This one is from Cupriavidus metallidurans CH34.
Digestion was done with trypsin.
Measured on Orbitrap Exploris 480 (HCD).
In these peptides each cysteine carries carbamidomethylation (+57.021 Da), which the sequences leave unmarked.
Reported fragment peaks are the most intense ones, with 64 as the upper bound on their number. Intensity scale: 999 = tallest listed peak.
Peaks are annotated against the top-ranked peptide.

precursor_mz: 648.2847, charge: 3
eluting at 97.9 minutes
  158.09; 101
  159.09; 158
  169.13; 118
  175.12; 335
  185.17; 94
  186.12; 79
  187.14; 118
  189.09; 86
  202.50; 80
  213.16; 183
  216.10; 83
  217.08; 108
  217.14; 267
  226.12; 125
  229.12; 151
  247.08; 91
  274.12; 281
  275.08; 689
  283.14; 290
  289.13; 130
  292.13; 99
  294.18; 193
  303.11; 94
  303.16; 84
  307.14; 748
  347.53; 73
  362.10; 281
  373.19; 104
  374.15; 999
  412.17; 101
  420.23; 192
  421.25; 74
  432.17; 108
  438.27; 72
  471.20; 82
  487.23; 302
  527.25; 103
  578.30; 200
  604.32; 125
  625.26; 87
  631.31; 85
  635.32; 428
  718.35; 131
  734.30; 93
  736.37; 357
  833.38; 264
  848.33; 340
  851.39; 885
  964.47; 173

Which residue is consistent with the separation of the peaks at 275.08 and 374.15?
They sit 99.07 apart, and that matches valine (V) (residue mass 99.07).

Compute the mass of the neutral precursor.
The m/z less the proton mass (1.00728), all multiplied by 3, is 1941.832 Da.

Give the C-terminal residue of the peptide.
Lysine [K].

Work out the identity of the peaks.
y2 at 307.14 | y3 at 420.23 | y5 at 578.30 | y6 at 635.32 | y7 at 736.37 | y8 at 851.39 | y9 at 964.47 | b2 at 275.08 | b3 at 374.15 | b4 at 487.23 | b7 at 848.33 | y2-H2O at 289.13 | y7-H2O at 718.35 | y8-H2O at 833.38 | a2 at 247.08 | int. VI-CO at 185.17 | int. DT-CO at 189.09 | int. VI at 213.16 | int. TGG at 216.10 | int. DT at 217.08 | int. ID at 229.12 | int. LC at 274.12 | int. MDD at 362.10 | int. CVI at 373.19

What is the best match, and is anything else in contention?
NCVIMDDMIDTGGTLCK
Est. probability: 99%

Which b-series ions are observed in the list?
b2, b3, b4 and b7.